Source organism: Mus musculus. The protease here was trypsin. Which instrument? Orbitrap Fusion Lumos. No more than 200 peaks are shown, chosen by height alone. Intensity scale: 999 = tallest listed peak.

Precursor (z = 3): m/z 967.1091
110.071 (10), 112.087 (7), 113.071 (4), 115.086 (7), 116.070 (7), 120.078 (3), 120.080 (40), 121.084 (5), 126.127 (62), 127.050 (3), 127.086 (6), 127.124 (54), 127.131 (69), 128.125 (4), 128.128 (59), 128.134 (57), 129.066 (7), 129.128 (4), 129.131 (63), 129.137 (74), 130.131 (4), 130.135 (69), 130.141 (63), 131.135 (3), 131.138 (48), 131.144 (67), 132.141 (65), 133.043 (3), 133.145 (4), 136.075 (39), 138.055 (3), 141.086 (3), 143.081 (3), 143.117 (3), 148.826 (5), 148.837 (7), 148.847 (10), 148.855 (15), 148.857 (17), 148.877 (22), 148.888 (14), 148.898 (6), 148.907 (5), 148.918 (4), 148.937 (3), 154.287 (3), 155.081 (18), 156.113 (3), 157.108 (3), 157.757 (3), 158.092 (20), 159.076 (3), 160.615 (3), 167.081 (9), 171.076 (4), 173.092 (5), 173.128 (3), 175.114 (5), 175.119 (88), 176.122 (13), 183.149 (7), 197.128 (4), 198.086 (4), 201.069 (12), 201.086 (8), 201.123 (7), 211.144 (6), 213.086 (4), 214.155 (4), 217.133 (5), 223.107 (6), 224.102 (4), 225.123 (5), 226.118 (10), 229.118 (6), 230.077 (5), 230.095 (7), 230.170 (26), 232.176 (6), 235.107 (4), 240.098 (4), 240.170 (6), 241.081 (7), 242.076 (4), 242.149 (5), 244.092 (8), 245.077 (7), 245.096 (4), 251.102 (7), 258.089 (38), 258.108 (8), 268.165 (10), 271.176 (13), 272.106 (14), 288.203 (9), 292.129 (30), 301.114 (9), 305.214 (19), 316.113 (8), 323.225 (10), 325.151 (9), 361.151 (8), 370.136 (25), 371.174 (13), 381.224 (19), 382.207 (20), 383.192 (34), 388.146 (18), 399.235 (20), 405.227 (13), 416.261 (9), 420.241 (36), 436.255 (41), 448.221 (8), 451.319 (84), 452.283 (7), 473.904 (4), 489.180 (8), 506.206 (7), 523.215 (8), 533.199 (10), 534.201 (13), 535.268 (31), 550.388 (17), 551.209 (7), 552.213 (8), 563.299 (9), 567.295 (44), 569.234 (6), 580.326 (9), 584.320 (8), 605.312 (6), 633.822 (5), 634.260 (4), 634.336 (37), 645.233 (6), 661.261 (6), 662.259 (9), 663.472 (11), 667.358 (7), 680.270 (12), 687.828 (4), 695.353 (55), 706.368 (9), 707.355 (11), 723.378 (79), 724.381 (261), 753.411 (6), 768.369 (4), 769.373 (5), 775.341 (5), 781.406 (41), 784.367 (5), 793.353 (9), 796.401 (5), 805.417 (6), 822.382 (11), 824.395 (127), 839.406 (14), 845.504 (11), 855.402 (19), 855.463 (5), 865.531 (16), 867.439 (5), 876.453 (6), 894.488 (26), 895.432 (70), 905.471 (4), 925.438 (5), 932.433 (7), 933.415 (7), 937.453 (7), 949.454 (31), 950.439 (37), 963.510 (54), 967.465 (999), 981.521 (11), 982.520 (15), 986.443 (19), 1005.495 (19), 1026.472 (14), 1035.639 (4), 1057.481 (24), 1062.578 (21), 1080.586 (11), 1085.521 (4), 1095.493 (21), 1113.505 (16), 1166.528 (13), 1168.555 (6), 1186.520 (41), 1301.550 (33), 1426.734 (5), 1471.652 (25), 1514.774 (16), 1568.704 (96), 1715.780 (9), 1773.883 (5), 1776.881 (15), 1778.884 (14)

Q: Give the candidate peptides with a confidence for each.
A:
1. [TMTpro]-MMQEAMSAFPGIDEAMSYAEVMR (99%)

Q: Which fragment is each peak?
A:
- b4, 824.395
- y14, 1568.704
- y1, 175.119
- tag reporter, 129.137
- b5, 895.432
- tag reporter, 127.131
- tag reporter, 130.135
- tag reporter, 131.144
- tag reporter, 132.141
- tag reporter, 130.141
- tag reporter, 129.131
- tag reporter, 126.127
- tag reporter, 128.128
- tag reporter, 128.134
- b3, 695.353
- tag reporter, 127.124
- tag reporter, 131.138
- b2, 567.295
- b1, 436.255
- y10, 1186.520
- Imm-F, 120.080
- Imm-Y, 136.075
- PGID internal, 383.192
- y11, 1301.550
- y13, 1471.652
- y9, 1057.481
- b7-H2O, 1095.493
- y1-NH3, 158.092
- y8, 986.443
- intact tag, 305.214
- y7, 855.402
- b7, 1113.505
- b6, 1026.472
- b8-H2O, 1166.528
- y3, 405.227
- y1 isotope, 176.122
- PGI internal, 268.165
- y15, 1715.780
- AMSA internal, 361.151
- DEA internal, 316.113
- Imm-R-NH3, 112.087
- a3, 667.358
- y5, 605.312
- Imm-F isotope, 121.084
- a5, 867.439
- a4, 796.401
- tag reporter, 128.125
- y6, 768.369
- tag reporter, 129.128
- tag reporter, 130.131
- tag reporter, 133.145
- y1-H2O, 157.108
- tag reporter, 131.135